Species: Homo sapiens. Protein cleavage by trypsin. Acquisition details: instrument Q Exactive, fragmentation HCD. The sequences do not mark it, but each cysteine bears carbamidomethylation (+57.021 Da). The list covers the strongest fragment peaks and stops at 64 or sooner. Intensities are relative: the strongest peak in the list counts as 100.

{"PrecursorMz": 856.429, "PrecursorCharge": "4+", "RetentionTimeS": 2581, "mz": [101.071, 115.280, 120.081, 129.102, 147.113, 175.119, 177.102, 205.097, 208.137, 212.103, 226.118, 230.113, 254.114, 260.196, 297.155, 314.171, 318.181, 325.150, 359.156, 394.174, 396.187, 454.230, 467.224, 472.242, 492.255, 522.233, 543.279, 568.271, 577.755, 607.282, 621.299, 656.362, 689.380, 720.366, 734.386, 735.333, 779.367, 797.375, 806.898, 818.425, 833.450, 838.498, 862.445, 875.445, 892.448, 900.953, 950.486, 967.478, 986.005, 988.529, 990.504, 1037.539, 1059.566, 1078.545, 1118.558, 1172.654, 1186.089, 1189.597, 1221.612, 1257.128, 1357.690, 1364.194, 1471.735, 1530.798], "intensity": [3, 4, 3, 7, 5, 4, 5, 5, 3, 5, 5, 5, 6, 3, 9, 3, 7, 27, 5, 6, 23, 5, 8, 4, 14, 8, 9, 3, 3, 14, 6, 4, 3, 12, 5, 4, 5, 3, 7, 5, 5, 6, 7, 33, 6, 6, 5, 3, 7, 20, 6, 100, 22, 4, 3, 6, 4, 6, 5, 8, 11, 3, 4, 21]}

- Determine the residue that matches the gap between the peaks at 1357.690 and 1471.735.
  That is a gap of 114.045, so it matches asparagine (N) (residue mass 114.043).

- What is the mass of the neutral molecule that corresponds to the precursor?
  Result 3421.687 Da; calc: (m/z − 1.00728) × 4.

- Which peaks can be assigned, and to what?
  325.150 -> b4+, 396.187 -> b5+, 1357.690 -> y12+, 297.155 -> a4+, 522.233 -> y4+, 1257.128 -> y24++, 467.224 -> b6+, 986.005 -> y18++, 862.445 -> y7+, 129.102 -> y1-H2O+, 900.953 -> y16++, 621.299 -> y5+, 990.504 -> y8+, 1189.597 -> y10+, 254.114 -> b3+, 892.448 -> b10-H2O+, 394.174 -> y3+, 147.113 -> y1+, 1221.612 -> y23++, 226.118 -> a3+, 734.386 -> y6+, 230.113 -> internal AAS, 212.103 -> internal AAS-H2O, 950.486 -> y17++, 779.367 -> b9-H2O+, 1186.089 -> y22++, 1078.545 -> y20++, 1471.735 -> y13+, 568.271 -> b7+, 1118.558 -> y9+, 797.375 -> b9+, 1364.194 -> y26++, 101.071 -> immonium Q

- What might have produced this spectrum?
  [-17.0265]-QAAAAATQTIAASQNAAVSNKNPAAQQQLVQSCK [0.99]

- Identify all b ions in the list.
  b3, b4, b5, b6, b7 and b9.

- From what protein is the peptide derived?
  Talin-2 (TLN2, Q9Y4G6), residues 926 to 959.

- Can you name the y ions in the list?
  y1, y3, y4, y5, y6, y7, y8, y9, y10, y12, y13, y16, y17, y18, y20, y22, y23, y24 and y26.

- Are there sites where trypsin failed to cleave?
  1, C-terminal to K21.